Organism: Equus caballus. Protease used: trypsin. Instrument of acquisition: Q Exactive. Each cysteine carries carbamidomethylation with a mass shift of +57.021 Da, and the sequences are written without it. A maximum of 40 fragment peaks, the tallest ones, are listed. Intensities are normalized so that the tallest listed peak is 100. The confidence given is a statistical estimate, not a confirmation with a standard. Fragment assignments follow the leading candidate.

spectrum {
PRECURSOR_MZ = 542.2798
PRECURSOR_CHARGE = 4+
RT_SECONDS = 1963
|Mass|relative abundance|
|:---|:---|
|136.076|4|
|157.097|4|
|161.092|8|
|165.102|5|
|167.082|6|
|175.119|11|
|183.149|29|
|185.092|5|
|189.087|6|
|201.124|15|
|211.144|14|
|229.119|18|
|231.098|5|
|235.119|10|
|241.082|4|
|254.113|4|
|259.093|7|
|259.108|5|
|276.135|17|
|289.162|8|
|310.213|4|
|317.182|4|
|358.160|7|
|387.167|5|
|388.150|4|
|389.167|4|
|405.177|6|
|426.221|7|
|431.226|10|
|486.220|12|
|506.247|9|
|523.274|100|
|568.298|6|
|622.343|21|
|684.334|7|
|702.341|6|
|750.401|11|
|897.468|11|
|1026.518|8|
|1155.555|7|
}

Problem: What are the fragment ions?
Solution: 175.119 y1, 289.162 y2, 426.221 y3, 523.274 y4, 622.343 y5, 750.401 y6, 897.468 y7, 1026.518 y8, 1155.555 y9, 189.087 b2, 317.182 b3, 431.226 b4, 702.341 b7, 506.247 y4-NH3, 684.334 b7-H2O, 161.092 a2, 157.097 int. PS-CO, 167.082 int. PS-H2O, 183.149 int. PI-CO, 185.092 int. PS, 201.124 int. VE-CO, 211.144 int. PI, 229.119 int. VE, 231.098 int. EE-CO, 235.119 int. PH, 241.082 int. EE-H2O, 259.093 int. EE, 276.135 int. FQ, 310.213 int. PIV, 358.160 int. VEE, 387.167 int. EFQ-H2O, 405.177 int. EFQ, 568.298 int. PIVEE

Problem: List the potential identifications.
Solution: TSKNPSSPIVEEFQVPHNR
Certainty: very strong, 99%

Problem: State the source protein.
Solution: Complement C1s subcomponent (C1S, A0A9L0SXE9), residues 108 to 126.